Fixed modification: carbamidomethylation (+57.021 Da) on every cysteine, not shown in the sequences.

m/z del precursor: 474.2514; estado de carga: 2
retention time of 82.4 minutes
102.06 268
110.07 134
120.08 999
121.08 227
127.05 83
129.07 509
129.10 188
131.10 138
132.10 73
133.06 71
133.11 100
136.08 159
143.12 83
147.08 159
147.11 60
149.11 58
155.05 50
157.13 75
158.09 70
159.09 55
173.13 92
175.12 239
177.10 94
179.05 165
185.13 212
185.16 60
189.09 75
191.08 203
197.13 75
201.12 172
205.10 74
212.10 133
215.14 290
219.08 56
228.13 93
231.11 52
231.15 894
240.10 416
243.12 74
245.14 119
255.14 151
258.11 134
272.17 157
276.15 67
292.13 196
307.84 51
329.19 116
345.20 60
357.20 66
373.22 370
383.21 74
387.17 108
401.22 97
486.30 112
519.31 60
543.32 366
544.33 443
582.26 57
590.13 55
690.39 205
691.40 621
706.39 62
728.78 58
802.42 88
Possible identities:
* EQFGITPR (confident)
Elemental formula: C42H66N12O13; Monoisotopic mass: 946.4872 Da; Precursor error: +1.1 ppm; Explained intensity: 33%; Backbone bonds with an ion: 6 of 7; Protein: Alpha-mannosidase (LOC112277393, A0A2K1IEX5)
Fragment matches:
102.06 268 a1
110.07 134 unassigned
120.08 999 imm(F)
121.08 227 unassigned
127.05 83 unassigned
129.07 509 unassigned
129.10 188 unassigned
131.10 138 unassigned
132.10 73 unassigned
133.06 71 unassigned
133.11 100 unassigned
136.08 159 unassigned
143.12 83 unassigned
147.08 159 unassigned
147.11 60 unassigned
149.11 58 unassigned
155.05 50 unassigned
157.13 75 unassigned
158.09 70 y1-NH3
159.09 55 unassigned
173.13 92 unassigned
175.12 239 y1
177.10 94 unassigned
179.05 165 unassigned
185.13 212 unassigned
185.16 60 unassigned
189.09 75 unassigned
191.08 203 unassigned
197.13 75 unassigned
201.12 172 unassigned
205.10 74 unassigned
212.10 133 unassigned
215.14 290 unassigned
219.08 56 unassigned
228.13 93 unassigned
231.11 52 unassigned
231.15 894 unassigned
240.10 416 b2-H2O
243.12 74 unassigned
245.14 119 unassigned
255.14 151 y2-NH3
258.11 134 b2
272.17 157 y2
276.15 67 unassigned
292.13 196 unassigned
307.84 51 unassigned
329.19 116 unassigned
345.20 60 unassigned
357.20 66 unassigned
373.22 370 y3
383.21 74 unassigned
387.17 108 b3-H2O
401.22 97 unassigned
486.30 112 y4
519.31 60 unassigned
543.32 366 y5
544.33 443 unassigned
582.26 57 unassigned
590.13 55 unassigned
690.39 205 y6
691.40 621 unassigned
706.39 62 unassigned
728.78 58 unassigned
802.42 88 unassigned

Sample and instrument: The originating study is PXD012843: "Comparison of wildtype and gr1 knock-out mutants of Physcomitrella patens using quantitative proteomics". The sample material stems from Physcomitrium patens. Sample details: material: protonema; treatment: high light; time: 1 h; mixed genotypes: wild type background (plastid roGFP2 sensor line) and gr1 knockout. Enzymatic digestion was performed using trypsin. How were the spectra acquired? On Q Exactive, using HCD.